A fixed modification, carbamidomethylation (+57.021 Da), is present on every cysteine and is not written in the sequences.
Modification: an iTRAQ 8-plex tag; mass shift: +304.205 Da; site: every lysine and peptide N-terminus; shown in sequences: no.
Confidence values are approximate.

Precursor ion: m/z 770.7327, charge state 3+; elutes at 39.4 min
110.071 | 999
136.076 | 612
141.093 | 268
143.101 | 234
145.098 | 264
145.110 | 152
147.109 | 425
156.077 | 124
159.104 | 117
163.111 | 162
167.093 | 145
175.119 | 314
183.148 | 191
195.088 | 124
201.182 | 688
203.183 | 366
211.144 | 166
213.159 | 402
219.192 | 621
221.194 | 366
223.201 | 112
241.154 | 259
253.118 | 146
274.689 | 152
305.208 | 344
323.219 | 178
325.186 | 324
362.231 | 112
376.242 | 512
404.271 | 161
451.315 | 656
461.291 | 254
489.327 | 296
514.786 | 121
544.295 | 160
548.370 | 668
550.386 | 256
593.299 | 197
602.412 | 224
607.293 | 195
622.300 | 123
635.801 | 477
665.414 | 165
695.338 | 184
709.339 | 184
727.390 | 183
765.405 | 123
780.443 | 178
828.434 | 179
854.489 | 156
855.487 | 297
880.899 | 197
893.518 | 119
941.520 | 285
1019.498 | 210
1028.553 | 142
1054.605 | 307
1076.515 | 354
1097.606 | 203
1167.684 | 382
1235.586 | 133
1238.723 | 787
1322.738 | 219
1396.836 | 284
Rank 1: GTYTYEGHGFLDDVK - 0.99
Modified residues: only the fixed ones
Explained intensity: 28%
Protein's organism: Penaeus vannamei
Observed mass: 2309.176 Da
Fragment assignments: 451.315: y1, 550.386: y2, 665.414: y3, 780.443: y4, 893.518: y5, 1097.606: y7, 362.231: b1, 727.390: b4, 1019.498: b6, 1076.515: b7, 607.293: b8++, 635.801: b9++, 709.339: b10++, 880.899: b13++, 110.071: Imm-H, 136.076: Imm-Y

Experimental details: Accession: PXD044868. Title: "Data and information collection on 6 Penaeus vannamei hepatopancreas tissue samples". The sample under study is from Penaeus vannamei. The sample: material: hepatopancreas; treatment: white spot syndrome virus infection; time: 12 h post infection. Proteins were subjected to digestion with trypsin. Instrument | Q Exactive HF.